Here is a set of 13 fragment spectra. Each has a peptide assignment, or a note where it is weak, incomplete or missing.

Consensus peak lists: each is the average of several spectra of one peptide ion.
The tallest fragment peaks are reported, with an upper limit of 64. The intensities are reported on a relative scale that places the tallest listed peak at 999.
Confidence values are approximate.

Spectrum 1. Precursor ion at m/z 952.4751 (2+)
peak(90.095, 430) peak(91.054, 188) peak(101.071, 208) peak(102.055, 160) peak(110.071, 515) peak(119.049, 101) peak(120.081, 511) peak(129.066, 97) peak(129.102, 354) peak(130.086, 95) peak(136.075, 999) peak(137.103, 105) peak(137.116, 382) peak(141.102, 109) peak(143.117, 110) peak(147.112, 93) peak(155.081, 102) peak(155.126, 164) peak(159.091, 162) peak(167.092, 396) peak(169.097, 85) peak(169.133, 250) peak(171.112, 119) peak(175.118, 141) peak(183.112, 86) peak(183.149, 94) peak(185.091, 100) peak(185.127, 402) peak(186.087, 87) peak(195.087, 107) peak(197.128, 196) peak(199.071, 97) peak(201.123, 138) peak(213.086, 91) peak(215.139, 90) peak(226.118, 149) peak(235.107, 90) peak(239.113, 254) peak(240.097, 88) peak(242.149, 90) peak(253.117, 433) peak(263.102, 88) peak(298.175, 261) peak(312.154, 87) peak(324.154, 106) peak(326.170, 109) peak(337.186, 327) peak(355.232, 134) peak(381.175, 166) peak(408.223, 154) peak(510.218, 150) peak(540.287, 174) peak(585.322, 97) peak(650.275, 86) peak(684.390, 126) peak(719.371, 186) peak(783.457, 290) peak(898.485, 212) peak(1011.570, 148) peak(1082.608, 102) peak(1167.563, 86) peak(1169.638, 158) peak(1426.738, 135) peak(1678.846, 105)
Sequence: DTSSSHQRISVVEVM[Oxidation]GR (0.15); else M[Carbamidomethyl]LEAGESALDVVTEAVR[Carbamidomethyl] (0.15); else MLEAGE[Carbamidomethyl]SALDVVTEAVR[Carbamidomethyl] (0.10); else MLE[Carbamidomethyl]AGESALDVVTEAVR[Carbamidomethyl] (0.10); else none of these (0.50)
Marked peaks, assuming the first:
immonium Q	101.071
immonium E	102.055
immonium H	110.071
y1+	175.118
b2-H2O+	199.071
b13+	1426.738

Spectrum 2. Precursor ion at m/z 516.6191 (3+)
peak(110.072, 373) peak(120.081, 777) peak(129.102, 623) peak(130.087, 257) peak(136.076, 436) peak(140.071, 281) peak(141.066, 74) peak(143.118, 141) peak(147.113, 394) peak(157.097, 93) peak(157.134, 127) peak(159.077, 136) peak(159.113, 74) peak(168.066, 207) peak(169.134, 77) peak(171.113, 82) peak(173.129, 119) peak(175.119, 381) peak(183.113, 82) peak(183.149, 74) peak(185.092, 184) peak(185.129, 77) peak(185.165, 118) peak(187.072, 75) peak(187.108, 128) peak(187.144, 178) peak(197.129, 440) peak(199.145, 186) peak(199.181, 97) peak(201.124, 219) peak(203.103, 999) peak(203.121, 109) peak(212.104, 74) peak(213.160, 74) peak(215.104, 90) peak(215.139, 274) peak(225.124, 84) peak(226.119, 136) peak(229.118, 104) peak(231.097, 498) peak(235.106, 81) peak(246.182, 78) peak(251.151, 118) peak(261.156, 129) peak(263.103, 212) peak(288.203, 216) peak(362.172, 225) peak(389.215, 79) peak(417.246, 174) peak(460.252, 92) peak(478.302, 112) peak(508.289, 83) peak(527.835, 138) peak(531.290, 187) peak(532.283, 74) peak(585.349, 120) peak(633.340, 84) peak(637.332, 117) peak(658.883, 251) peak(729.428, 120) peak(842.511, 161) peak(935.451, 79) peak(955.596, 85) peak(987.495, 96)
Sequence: TEFDVILK[Propionamide]AAGANK (0.90)
Marked peaks:
immonium F	120.081
y1-H2O+	129.102
y1-NH3+	130.087
y1+	147.113
a2+	203.103
b2+	231.097
y2+	261.156
int FDV	362.172
y4+	389.215
y5+	460.252
y6+	531.290

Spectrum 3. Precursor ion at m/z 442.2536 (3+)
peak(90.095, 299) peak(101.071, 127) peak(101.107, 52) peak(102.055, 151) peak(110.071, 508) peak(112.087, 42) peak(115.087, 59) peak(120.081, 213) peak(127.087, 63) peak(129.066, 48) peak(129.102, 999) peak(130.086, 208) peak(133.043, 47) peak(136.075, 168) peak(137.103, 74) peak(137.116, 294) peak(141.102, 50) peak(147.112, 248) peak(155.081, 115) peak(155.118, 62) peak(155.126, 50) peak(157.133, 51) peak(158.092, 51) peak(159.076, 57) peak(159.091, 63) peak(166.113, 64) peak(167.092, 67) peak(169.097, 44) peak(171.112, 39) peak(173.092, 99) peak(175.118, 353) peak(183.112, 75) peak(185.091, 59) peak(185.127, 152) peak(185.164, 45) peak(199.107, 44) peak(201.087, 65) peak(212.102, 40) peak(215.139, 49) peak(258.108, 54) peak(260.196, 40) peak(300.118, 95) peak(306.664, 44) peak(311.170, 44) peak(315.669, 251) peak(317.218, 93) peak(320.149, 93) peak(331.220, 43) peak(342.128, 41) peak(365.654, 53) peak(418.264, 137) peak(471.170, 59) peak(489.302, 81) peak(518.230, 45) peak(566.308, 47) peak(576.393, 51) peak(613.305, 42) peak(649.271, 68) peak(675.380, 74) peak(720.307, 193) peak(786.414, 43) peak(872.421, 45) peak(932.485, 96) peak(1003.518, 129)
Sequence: GKK[Label:13C(6)15N(2)]AEQWATGLK (0.99)
Marked peaks:
immonium Q	101.071
immonium K	101.107
immonium E	102.055
y1-H2O+	129.102
y1-NH3+	130.086
y1+	147.112
immonium W	159.091
b2-NH3+	169.097
y2+	260.196
y3+	317.218
y4+	418.264
y5+	489.302
y6+	675.380
y7-NH3+	786.414
y8+	932.485
y9+	1003.518

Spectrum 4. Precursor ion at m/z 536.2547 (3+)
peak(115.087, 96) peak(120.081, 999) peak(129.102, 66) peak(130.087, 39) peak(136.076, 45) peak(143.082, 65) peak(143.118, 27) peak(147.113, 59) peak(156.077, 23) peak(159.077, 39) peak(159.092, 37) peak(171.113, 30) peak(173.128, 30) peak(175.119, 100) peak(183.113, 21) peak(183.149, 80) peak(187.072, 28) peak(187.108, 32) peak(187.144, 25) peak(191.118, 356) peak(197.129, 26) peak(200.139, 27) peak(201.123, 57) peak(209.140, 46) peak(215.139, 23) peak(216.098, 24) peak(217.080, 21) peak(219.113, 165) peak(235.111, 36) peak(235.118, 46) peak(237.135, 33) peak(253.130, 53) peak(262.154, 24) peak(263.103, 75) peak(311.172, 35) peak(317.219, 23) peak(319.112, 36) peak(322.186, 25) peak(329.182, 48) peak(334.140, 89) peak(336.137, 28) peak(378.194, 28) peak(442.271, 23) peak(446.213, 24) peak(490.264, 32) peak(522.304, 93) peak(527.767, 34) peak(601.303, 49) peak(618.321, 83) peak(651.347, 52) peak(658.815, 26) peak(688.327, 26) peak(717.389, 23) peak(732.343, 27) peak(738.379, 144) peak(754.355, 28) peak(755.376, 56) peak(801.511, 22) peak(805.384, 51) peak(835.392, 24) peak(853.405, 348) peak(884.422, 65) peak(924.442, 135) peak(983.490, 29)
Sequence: AAF[Deamidated]DFAVEHQSVER (0.99)
Marked peaks:
a2+	115.087
immonium F	120.081
b2+	143.082
y1+	175.119
int DFA	334.140
y6++	378.194
y4+	490.264
y9++	527.767
y10++	601.303
y5+	618.321
y11++	658.815
y6+	755.376
y7+	884.422
y8+	983.490

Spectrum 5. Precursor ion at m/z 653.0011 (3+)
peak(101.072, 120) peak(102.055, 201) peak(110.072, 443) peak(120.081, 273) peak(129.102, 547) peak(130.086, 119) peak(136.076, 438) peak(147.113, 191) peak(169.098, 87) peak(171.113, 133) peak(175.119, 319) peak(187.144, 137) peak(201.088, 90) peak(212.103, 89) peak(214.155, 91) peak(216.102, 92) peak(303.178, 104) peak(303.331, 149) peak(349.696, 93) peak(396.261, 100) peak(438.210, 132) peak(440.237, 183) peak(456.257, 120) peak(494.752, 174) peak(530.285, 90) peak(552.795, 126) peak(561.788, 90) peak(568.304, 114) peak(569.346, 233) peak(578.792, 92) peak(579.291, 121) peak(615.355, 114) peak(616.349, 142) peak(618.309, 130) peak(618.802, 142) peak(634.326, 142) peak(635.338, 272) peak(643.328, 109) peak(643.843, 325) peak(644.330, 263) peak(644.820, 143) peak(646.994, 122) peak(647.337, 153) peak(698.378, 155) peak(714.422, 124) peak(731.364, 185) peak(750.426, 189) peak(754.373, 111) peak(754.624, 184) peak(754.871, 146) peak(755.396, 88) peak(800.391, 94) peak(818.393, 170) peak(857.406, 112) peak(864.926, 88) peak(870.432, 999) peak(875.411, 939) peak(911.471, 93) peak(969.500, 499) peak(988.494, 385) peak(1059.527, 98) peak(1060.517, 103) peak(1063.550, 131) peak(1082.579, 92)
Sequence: [Carboxymethyl]-RVAALEGDVLGSYQHGAR (0.99)
Marked peaks:
immonium Q	101.072
immonium E	102.055
immonium H	110.072
immonium Y	136.076
int VA	171.113
y1+	175.119
y3+	303.178
b6++	349.696
y8++	438.210
y4+	440.237
b4+	456.257
y9++	494.752
b11-NH3++	561.788
b5+	569.346
parent-H2O+++	646.994
parent-H2O+++ iso1	647.337
b6+	698.378
y6+	731.364
b7+	755.396
y7+	818.393
y8-H2O+	857.406
b8+	870.432
y8+	875.411
b9+	969.500
y9+	988.494
b10+	1082.579

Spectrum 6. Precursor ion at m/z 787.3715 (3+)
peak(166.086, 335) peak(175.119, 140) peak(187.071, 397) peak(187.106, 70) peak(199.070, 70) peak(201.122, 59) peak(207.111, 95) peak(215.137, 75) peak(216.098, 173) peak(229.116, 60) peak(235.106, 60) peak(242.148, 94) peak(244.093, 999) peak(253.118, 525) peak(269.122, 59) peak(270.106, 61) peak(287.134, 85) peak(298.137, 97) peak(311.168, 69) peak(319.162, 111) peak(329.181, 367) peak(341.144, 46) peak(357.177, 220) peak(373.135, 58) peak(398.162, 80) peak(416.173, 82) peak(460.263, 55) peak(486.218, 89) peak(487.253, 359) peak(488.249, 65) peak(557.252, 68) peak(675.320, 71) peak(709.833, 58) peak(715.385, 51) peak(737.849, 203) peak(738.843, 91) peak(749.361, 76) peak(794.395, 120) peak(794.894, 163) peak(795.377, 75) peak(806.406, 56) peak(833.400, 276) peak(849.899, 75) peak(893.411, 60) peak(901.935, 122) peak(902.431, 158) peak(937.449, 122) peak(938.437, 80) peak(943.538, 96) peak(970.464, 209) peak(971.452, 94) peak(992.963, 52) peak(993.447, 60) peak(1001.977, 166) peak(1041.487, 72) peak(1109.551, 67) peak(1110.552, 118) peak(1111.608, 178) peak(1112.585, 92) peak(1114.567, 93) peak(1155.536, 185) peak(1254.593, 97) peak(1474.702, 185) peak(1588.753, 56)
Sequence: DAGIEASQ[Deamidated]IGYVNAHGTSTPAGDK (0.99)
Marked peaks:
b2+	187.071
a3+	216.098
int AGI	242.148
b3+	244.093
y3+	319.162
a4+	329.181
int PAGD	341.144
b4+	357.177
b5+	486.218
y5+	487.253
y5+ iso1	488.249
b6+	557.252
y7+	675.320
y15++	737.849
y16++	794.395
y16++ iso1	794.894
y9+	833.400
y17-H2O++	849.899
y18-H2O++	893.411
y18++	902.431
b19++	937.449
y10+	970.464
y10+ iso1	971.452
y20-H2O++	993.447
y11+	1041.487
y12+	1155.536
y13+	1254.593
y15+	1474.702

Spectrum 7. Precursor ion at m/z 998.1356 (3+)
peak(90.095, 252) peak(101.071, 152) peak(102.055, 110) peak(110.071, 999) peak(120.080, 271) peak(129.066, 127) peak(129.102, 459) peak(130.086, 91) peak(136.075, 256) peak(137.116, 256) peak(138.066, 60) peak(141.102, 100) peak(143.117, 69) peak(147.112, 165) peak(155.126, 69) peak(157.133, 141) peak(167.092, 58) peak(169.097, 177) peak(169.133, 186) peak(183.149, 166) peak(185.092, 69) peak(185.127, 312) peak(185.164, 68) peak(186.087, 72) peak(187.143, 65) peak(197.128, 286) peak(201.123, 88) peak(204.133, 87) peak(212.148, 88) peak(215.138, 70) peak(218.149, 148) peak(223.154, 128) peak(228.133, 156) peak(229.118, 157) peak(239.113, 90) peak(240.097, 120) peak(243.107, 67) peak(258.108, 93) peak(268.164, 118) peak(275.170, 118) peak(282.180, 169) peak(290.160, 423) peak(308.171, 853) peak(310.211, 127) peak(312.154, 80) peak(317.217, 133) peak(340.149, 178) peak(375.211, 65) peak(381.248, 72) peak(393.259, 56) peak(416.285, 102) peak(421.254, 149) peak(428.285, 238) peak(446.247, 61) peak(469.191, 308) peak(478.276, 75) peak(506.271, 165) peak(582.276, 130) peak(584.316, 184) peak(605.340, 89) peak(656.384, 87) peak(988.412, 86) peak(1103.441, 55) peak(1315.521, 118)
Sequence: GLHIPAVTHVFNYDLPDDC[Carbamidomethyl]EDYVHR[Label:13C(6)15N(4)] (0.90)
Marked peaks:
immonium E	102.055
immonium H	110.071
immonium F	120.080
immonium Y	136.075
a2+	143.117
y1+	185.127
int PAV	268.164
int IPA	282.180
b3-H2O+	290.160
b3+	308.171
int IPAV	381.248
a4+	393.259
b4+	421.254
int PAVTH	506.271
y4+	584.316
int PAVTHV	605.340
y7+	988.412
y8+	1103.441
y10+	1315.521

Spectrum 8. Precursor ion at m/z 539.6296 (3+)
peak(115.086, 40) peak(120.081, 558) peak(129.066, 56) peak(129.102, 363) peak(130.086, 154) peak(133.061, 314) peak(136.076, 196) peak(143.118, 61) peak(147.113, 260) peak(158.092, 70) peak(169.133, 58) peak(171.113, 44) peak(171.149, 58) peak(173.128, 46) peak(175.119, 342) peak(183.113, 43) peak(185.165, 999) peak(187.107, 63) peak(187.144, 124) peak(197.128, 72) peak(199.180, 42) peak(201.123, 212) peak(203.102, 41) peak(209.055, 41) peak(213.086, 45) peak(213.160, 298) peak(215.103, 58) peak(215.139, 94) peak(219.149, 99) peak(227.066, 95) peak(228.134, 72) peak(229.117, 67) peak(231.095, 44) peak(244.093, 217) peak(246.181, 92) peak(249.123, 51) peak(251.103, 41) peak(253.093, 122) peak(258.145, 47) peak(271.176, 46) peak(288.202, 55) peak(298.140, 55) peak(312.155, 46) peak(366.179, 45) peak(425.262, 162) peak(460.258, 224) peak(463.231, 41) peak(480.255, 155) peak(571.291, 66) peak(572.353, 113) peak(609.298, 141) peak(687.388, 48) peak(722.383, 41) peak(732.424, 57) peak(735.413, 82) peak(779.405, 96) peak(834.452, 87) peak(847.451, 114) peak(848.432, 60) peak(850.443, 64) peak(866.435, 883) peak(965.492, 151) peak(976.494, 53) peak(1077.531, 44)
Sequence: LVVDLTEN[Deamidated]GKTEAVK (0.99)
Marked peaks:
y1-H2O+	129.102
y1-NH3+	130.086
y1+	147.113
a2+	185.165
b2+	213.160
y2+	246.181
y7+	732.424
y8+	847.451
y9+	976.494
y10+	1077.531

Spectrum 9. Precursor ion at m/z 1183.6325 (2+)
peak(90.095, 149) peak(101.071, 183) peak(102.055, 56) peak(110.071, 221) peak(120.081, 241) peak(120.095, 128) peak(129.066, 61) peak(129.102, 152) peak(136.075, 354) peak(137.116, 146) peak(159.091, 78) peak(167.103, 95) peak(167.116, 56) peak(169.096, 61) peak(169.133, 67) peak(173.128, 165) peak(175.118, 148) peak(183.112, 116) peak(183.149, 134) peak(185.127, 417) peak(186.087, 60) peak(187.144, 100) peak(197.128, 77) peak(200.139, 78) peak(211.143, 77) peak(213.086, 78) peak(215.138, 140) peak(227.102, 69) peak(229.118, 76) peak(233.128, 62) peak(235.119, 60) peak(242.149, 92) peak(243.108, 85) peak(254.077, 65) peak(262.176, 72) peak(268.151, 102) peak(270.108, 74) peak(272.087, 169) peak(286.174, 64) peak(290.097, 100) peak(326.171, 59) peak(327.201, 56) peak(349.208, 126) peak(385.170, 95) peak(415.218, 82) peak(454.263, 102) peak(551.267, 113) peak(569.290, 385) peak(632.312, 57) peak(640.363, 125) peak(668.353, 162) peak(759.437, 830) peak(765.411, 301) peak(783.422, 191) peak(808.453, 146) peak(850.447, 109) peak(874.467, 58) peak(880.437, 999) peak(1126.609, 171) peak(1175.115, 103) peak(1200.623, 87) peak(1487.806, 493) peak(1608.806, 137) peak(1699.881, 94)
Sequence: DSSLR[Label:13C(6)15N(4)]VPNGVSGTVIDVQVFTR[Label:13C(6)15N(4)] (0.90)
Marked peaks:
immonium Q	101.071
immonium F	120.081
y1-H2O+	167.116
y1+	185.127
b3-H2O+	272.087
y2+	286.174
b3+	290.097
int VQV	327.201
b4-H2O+	385.170
int SSLR[Label:13C(6)15N(4)]	454.263
b5+	569.290
b13-NH3++	632.312
a6+	640.363
b6+	668.353
y6+	759.437
b7+	765.411
y7+	874.467
parent-NH3++	1175.115
y14+	1487.806

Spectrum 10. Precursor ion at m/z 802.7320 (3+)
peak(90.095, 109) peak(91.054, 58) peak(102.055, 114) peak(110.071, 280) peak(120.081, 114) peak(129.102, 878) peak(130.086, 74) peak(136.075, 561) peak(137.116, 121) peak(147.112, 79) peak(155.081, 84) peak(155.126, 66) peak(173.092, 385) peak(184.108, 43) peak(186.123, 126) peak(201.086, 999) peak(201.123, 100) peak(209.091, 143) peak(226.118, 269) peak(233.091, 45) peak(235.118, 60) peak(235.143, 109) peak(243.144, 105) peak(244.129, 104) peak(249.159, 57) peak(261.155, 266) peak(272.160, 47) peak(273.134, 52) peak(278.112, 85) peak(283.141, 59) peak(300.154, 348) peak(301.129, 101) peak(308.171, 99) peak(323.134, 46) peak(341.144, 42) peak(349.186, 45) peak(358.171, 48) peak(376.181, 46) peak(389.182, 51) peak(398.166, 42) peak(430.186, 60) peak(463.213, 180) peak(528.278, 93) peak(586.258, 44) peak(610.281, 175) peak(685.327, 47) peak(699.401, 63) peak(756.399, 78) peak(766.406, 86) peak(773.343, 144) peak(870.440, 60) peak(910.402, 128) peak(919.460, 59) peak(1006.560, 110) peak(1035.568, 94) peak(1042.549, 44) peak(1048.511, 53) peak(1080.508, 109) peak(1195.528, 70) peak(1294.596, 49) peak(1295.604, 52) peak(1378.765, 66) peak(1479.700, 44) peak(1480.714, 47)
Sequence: DGNKLDLYGK[Label:13C(6)15N(2)]VDGLHYFSDNK (0.99)
Marked peaks:
immonium H	110.071
immonium F	120.081
y1-H2O+	129.102
y1-NH3+	130.086
immonium Y	136.075
y1+	147.112
y2-H2O+	243.144
y2-NH3+	244.129
y2+	261.155
int GLH	308.171
y3-H2O+	358.171
y3+	376.181
b4-NH3+	398.166
y4+	463.213
b5+	528.278
y5+	610.281
y6+	773.343
y7+	910.402
y9+	1080.508
y10+	1195.528
y11+	1294.596
y11+ iso1	1295.604

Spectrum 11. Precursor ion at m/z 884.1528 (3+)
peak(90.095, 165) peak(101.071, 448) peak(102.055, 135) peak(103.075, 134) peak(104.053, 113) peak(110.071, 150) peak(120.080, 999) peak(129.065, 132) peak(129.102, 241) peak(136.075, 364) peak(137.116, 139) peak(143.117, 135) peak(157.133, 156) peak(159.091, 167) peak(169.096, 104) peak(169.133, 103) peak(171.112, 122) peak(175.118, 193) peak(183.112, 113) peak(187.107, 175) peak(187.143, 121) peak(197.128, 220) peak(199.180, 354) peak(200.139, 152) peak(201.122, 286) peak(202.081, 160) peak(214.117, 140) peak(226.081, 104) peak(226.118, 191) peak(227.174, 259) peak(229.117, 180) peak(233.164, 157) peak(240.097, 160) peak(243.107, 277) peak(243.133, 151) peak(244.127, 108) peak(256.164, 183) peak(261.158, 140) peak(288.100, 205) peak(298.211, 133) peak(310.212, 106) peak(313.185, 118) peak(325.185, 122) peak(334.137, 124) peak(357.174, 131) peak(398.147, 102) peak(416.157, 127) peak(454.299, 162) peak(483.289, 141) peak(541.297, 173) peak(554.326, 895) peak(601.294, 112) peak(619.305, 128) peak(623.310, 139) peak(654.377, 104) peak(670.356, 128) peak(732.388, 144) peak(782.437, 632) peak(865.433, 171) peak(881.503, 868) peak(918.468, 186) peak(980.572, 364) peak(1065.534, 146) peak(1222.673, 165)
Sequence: LLADAGIQLTFADVNQVVLDALNAR[Label:13C(6)15N(4)] (0.90)
Marked peaks:
immonium Q	101.071
immonium F	120.080
a2+	199.180
b2+	227.174
y2+	256.164
b3+	298.211
int FAD	334.137
int DAGI	357.174
y4+	483.289
b6+	541.297
y5+	554.326
b7+	654.377
b8+	782.437
y8+	881.503
y9+	980.572
y11+	1222.673

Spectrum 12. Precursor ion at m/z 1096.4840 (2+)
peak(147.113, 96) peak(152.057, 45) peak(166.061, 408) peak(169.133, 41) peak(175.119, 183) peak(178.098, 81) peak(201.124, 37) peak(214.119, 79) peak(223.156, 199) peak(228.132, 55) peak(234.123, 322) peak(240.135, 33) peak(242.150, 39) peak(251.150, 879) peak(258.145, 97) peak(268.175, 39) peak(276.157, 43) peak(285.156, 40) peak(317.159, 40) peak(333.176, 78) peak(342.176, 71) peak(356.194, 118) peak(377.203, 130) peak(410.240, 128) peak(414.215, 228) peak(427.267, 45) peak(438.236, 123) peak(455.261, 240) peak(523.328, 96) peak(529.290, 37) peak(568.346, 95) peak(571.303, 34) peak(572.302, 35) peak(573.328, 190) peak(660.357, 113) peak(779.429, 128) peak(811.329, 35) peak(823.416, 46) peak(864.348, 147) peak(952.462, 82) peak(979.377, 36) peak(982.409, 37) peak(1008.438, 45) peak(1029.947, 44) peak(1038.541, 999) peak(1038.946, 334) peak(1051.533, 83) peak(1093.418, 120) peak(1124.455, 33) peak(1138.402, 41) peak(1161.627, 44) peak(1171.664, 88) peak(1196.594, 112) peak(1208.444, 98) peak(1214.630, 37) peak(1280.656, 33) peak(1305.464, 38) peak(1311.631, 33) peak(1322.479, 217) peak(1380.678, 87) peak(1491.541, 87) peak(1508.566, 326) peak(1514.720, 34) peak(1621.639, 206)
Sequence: AGINVLWNDNDGGC[Carbamidomethyl]KGAC[Carbamidomethyl]DR (0.90)
Marked peaks:
y1+	175.119
b3+	242.150
b4+	356.194
a5+	427.267
b5-NH3+	438.236
b5+	455.261
b6+	568.346

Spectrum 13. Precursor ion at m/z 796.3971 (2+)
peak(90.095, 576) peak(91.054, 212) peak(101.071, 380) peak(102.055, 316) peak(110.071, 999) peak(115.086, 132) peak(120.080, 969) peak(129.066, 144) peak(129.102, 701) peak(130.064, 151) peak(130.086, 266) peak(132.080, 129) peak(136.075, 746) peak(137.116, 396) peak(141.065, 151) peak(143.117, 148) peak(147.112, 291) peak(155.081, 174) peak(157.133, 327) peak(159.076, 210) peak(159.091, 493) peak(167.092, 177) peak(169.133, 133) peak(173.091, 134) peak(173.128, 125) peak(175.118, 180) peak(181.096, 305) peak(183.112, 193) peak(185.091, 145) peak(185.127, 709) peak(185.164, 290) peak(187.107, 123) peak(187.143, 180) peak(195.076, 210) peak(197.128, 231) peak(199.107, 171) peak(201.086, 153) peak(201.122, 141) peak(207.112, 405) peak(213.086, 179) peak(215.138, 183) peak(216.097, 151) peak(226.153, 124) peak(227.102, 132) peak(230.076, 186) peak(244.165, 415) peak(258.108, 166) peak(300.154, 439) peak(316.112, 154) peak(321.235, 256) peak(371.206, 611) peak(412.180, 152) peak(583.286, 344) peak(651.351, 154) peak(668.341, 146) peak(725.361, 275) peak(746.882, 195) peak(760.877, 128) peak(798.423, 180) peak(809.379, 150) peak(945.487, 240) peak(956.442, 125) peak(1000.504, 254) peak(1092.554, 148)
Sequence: LADAEFFFNTDR[Label:13C(6)15N(4)]K[Label:13C(6)15N(2)] (0.99)
Marked peaks:
immonium E	102.055
immonium F	120.080
y1-H2O+	137.116
a2+	157.133
b2+	185.127
int ADA	258.108
b3+	300.154
int DAE	316.112
y2+	321.235
y5+	651.351
y6+	798.423
y7+	945.487
y8+	1092.554

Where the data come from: Sample origin: Escherichia coli. Fragmentation | HCD.